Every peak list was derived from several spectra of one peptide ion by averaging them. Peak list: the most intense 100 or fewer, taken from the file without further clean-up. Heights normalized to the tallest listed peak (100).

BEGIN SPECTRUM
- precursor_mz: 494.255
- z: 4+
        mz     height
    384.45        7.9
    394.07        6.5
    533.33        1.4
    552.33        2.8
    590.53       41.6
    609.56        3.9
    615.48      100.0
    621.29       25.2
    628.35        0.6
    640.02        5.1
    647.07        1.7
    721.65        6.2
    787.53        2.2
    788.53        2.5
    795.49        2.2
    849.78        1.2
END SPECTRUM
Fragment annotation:
552.33 → y4
590.53 → y10^2
394.07 → y10^3
640.02 → y11^2
721.65 → y12^2
621.29 → y16^3
533.33 → b5
795.49 → b7
Putative peptide: IQGPHYVPGEKTDLYEK
Match confidence: secure
Alternatives: none
Molecular formula: C90H136N22O28
Theoretical neutral mass: 1972.9894 Da
Matched intensity: 43%
Order not fixed by the main ion series: Q2-H5, P8-D13, L14-K17

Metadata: Sample: Plasmodium falciparum. The peptide ions were fragmented by CID. Fragment tolerance: 0.5 m/z.